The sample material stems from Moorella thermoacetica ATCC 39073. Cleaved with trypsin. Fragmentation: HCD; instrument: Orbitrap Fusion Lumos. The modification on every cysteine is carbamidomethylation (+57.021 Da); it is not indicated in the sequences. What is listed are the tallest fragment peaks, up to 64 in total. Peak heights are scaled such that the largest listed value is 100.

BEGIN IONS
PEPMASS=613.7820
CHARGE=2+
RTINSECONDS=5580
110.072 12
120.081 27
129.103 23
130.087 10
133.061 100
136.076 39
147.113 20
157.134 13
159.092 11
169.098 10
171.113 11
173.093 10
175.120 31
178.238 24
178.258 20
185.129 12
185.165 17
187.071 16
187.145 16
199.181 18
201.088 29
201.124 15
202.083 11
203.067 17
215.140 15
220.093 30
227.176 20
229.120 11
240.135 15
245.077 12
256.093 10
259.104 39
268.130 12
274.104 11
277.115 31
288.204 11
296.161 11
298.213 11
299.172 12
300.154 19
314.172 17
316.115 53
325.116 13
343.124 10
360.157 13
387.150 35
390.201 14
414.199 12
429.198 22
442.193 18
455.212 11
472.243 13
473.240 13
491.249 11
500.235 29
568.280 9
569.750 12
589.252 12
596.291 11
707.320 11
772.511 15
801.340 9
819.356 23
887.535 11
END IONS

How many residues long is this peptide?
The peptide is 12 residues long.

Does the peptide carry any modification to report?
No, none.

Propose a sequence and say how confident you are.
DGTSVEFTIGSN (high)

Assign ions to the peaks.
120.08: Imm-F
133.06: y(1)
202.08: y(2)-H2O
203.07: y(2)-NH3
220.09: y(2)
256.09: b(3)-H2O
259.10: y(3)-H2O
274.10: b(3)
277.12: y(3)
343.12: b(4)-H2O
390.20: y(4)
442.19: b(5)-H2O
473.24: y(5)-H2O
491.25: y(5)
589.25: b(6)
819.36: b(8)-H2O

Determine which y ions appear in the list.
y1, y2, y3, y4 and y5.

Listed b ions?
b3 and b6.

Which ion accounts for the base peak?
You are looking at y(1) at m/z 133.061, which corresponds to the last residue (N), charge 1+.